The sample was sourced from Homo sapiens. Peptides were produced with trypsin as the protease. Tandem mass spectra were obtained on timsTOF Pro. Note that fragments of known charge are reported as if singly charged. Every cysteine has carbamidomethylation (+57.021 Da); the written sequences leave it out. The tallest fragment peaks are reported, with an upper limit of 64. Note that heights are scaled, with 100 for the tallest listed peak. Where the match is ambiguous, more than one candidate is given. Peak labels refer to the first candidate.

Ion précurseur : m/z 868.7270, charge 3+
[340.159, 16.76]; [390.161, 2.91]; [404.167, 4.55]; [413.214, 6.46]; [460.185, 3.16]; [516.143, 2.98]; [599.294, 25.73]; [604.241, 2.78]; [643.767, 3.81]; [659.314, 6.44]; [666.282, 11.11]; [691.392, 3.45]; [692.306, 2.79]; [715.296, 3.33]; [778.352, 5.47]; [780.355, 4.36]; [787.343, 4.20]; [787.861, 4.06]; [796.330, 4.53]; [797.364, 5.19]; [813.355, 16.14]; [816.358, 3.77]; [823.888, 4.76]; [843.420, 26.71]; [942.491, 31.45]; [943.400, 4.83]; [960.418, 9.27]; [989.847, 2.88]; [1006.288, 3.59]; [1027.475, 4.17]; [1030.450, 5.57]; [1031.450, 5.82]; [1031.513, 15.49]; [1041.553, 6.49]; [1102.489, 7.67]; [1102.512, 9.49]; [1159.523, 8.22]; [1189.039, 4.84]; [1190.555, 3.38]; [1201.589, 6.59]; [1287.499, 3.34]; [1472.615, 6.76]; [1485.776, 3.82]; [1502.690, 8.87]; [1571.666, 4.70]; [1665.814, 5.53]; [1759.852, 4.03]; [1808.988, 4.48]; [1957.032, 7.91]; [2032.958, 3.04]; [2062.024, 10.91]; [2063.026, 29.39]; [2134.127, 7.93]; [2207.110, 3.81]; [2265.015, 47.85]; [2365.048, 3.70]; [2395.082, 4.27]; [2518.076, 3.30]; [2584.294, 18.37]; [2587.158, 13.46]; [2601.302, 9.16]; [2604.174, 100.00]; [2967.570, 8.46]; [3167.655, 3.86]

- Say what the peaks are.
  [(413.21, "y3 +HEK"), (599.29, "y4 +W"), (843.42, "y6 +MI"), (942.49, "y7 +V"), (1041.55, "y8 +V"), (1201.59, "y9 +C"), (1502.69, "y12 +GED"), (2265.02, "y19"), (340.16, "b3 +PNQ"), (666.28, "b6 +PDN"), (813.36, "b7 +F"), (960.42, "b8 +F"), (1031.45, "b9 +A"), (1102.49, "b10 +A"), (1159.52, "b11 +G"), (778.35, "y13-H2O++"), (796.33, "b7-NH3"), (943.40, "b8-NH3"), (2604.17, "parent"), (692.31, "internal-PDNFFA")]

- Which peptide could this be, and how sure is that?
  1. PNQPDNFFAAGEDCVVMIWHEK 0.99

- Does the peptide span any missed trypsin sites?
  None present.

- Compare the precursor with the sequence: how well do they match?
  A theoretical m/z of 868.7264 puts the error at +0.7 ppm.

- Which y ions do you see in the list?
  y3, y4, y6, y7, y8, y9, y12 and y19.

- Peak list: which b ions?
  b3, b6, b7, b8, b9, b10 and b11.